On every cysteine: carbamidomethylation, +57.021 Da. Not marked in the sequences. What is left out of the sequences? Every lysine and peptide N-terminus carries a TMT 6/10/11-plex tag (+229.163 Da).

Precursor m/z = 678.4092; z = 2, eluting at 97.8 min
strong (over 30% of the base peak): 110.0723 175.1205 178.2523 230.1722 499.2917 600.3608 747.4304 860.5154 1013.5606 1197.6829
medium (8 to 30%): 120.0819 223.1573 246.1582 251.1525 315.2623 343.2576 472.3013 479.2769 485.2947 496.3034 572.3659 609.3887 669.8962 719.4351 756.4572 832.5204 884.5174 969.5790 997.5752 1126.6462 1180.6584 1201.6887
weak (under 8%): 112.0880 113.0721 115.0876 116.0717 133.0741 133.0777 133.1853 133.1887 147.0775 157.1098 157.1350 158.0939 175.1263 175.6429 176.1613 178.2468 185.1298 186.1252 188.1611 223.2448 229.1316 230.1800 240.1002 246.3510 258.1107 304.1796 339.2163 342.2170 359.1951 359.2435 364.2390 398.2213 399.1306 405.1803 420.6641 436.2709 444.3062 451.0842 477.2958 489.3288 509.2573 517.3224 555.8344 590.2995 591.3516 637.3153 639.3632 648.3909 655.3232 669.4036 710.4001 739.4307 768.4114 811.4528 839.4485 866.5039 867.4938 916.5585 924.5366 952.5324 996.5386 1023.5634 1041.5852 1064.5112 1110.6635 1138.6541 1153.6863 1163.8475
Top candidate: LEQFLHLAR, probability 0.99
Molecular formula: C60[13C]4H103N16[15N]O15
Bond coverage: 8 of 8
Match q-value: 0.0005
From protein: Transcriptional regulator, Crp/Fnr family (Dhaf_0714, B8FVZ2)
Precursor neutral mass: 1354.804 Da
Fragment assignments: immonium H (110.0723); immonium R-17 (112.0880); immonium F (120.0819); y1-18 (157.1098); internal-LA-28 (157.1350); y1-17 (158.0939); y1 (175.1205); internal-LA (185.1298); internal-LH-28 (223.1573); y2-17 (229.1316); tag ion (230.1722); internal-EQ-18 (240.1002); y2 (246.1582); internal-LH (251.1525); internal-EQ (258.1107); a1 (315.2623); y3-17 (342.2170); b1 (343.2576); y3 (359.2435); internal-LHL (364.2390); internal-FLH (398.2213); internal-EQF (405.1803); a2 (444.3062); b2 (472.3013); y4-17 (479.2769); y4 (496.3034); b6^2 (499.2917); b7^2 (555.8344); a3 (572.3659); b8^2 (591.3516); b3 (600.3608); y5 (609.3887); precursor-18^2 (669.4036); precursor-17^2 (669.8962); a4 (719.4351); y6-17 (739.4307); b4 (747.4304); y6 (756.4572); a5 (832.5204); b5 (860.5154); y7-17 (867.4938); y7 (884.5174); a6 (969.5790); y8-17 (996.5386); b6 (997.5752); y8 (1013.5606); b7 (1110.6635)

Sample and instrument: Taxon: Desulfitobacterium hafniense DCB-2. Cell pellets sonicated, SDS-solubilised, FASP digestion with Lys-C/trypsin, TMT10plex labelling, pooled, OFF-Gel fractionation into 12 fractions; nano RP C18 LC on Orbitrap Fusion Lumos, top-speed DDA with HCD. Sample details: strain: DCB-2; material: cells; extract: OFF-Gel peptide fraction; fraction: 09. The proteins were cleaved with trypsin. Fragmentation was carried out by HCD, with Orbitrap Fusion Lumos as the instrument.